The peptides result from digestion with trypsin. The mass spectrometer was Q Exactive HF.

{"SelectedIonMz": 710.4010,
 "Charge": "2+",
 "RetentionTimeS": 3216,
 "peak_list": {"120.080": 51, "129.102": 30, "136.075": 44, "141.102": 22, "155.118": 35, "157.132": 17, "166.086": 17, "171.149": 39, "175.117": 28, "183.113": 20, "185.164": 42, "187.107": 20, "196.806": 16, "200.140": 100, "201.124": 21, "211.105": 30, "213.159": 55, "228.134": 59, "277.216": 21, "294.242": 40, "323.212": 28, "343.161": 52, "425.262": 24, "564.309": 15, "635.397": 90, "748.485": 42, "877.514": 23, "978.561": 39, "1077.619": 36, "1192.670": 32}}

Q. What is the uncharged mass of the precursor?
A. Neutral mass = 2 × (m/z − 1.00728) = 1418.787 Da.

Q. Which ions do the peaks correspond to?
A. 175.117 y1 | 425.262 y3 | 635.397 y5 | 748.485 y6 | 877.514 y7 | 978.561 y8 | 1192.670 y10 | 228.134 b2 | 343.161 b3 | 211.105 b2-NH3 | 200.140 a2 | 183.113 internal-VT-H2O | 201.124 internal-VT

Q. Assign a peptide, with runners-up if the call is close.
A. NIDVTEIPIHIR
Confidence in the match: 99%
Close rivals: none found

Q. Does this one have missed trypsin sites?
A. Missed sites: 0.